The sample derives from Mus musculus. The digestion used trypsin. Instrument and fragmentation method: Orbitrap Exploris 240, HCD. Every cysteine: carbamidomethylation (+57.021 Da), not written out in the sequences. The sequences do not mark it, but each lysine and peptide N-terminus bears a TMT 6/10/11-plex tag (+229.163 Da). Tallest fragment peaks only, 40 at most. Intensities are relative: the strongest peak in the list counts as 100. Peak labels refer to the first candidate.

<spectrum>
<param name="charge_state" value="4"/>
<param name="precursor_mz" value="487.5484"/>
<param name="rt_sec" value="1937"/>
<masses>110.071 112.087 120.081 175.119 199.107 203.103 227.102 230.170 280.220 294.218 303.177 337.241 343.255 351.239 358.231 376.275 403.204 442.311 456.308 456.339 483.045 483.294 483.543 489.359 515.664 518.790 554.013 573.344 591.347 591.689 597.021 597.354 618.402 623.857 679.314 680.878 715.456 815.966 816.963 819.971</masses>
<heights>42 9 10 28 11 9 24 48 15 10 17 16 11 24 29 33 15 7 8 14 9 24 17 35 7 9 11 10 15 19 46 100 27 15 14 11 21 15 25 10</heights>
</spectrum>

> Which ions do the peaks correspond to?
175.119 [y1 +R], 403.204 [y4 +GGN], 679.314 [y6 +FE], 518.790 [y7++ +K], 623.857 [y9++ +PI], 680.878 [y10++ +N], 294.218 [b1++ +K], 351.239 [b2++ +N], 456.308 [b4++ +PI], 515.664 [b7+++ +KFE], 591.689 [b10+++ +GGN], 483.045 [prec-H2O++++], 483.294 [prec-NH3++++], 112.087 [imm. R-NH3], 120.081 [imm. F], 230.170 [intact tag], 483.543 [prec-NH3++++ iso1]

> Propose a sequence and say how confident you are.
KNPIKFEGGNR [99%]

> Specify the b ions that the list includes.
b1, b2, b4, b7 and b10.